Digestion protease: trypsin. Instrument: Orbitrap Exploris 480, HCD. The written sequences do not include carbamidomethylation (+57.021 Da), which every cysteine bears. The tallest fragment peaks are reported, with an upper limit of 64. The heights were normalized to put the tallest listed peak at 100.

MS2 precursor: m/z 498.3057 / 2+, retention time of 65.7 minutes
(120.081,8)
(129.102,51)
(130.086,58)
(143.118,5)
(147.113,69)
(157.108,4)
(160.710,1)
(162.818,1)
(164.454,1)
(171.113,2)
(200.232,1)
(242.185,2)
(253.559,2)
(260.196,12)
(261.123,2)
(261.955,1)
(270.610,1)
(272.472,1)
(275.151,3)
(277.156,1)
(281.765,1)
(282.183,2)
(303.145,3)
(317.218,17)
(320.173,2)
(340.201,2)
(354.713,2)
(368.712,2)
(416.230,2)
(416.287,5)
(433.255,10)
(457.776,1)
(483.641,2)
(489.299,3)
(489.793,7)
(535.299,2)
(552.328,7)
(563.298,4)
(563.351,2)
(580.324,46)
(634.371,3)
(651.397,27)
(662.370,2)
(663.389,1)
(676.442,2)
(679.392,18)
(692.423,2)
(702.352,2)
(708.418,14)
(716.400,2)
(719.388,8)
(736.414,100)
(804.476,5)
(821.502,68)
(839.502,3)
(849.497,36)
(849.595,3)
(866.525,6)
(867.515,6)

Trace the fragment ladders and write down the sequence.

Neutral mass 994.597 Da (precursor m/z 498.3057, 2+).

From a start of water plus a proton (19.018), the y ions read from the C-terminal end:
y1 147.113: +128.095 = K
y2 260.196: +113.083 = L/I
y3 317.218: +57.022 = G
y4 416.287: +99.069 = V
y5 563.351: +147.064 = F
y6 676.442: +113.091 = L/I
y7 839.502: +163.060 = Y
The gap from the last y ion to the whole peptide (MH+) is 156.10, which corresponds to R

b series, N-terminal residue first, counted from a proton (1.007):
b2 320.173: +319.166 = a gap, perhaps R + Y
b3 433.255: +113.082 = L/I
b4 580.324: +147.069 = F
b5 679.392: +99.068 = V
b6 736.414: +57.022 = G
b7 849.497: +113.083 = L/I
MH+ - H2O - last b ion: 128.10 = K

The match is the peptide RYLFVGLK. Its calculated mass is 994.596 Da. The mass differences alone cannot distinguish L from I.

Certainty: 0.99
Ion assignments:
120.081 → Imm-F
129.102 → y1-H2O
130.086 → y1-NH3
143.118 → internal GL-CO
147.113 → y1
171.113 → internal GL
242.185 → y2-H2O
260.196 → y2
277.156 → internal YL
282.183 → y5^2
303.145 → b2-NH3
317.218 → y3
320.173 → b2
340.201 → b5^2
368.712 → b6^2
416.230 → b3-NH3
416.287 → y4
433.255 → b3
489.299 → precursor-H2O^2
489.793 → precursor-NH3^2
552.328 → a4
563.298 → b4-NH3
563.351 → y5
580.324 → b4
651.397 → a5
662.370 → b5-NH3
676.442 → y6
679.392 → b5
708.418 → a6
719.388 → b6-NH3
736.414 → b6
821.502 → a7
839.502 → y7
849.497 → b7